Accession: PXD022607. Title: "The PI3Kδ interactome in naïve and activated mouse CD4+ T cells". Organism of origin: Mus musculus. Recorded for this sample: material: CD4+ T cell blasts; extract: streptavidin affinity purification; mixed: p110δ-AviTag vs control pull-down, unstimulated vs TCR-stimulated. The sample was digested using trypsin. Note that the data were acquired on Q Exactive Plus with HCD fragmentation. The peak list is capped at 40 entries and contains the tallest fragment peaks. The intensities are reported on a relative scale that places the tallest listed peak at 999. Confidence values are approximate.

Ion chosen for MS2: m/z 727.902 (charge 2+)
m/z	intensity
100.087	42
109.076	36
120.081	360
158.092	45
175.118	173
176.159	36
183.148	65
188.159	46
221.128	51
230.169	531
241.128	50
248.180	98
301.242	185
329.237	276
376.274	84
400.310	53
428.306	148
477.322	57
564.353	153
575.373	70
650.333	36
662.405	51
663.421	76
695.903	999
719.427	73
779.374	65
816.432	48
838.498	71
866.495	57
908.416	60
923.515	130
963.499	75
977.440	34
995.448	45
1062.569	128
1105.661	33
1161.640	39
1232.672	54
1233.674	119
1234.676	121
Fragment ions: {"175.12": "y1 +R", "329.24": "b1 +[TMT6plex]-V", "428.31": "b2 +V", "575.37": "b3 +F", "662.41": "b4 +S", "719.43": "b5 +G", "866.50": "b6 +F", "923.52": "b7 +G", "158.09": "y1-NH3", "816.43": "y8-CH4SO", "963.50": "y9-CH4SO", "1062.57": "y10-CH4SO", "301.24": "a1", "400.31": "a2", "838.50": "a6", "695.90": "p-CH4SO 2+", "120.08": "imm(F)", "230.17": "tag ion"}
Sequence: [TMT6plex]-VVFSGFGPIM[Oxidation]R 99%
PTMs: a TMT 6/10/11-plex tag on the N-terminus and oxidation on M10; Explained intensity: 71%; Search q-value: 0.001; Organism: Mus musculus; Observed mass: 1453.789 Da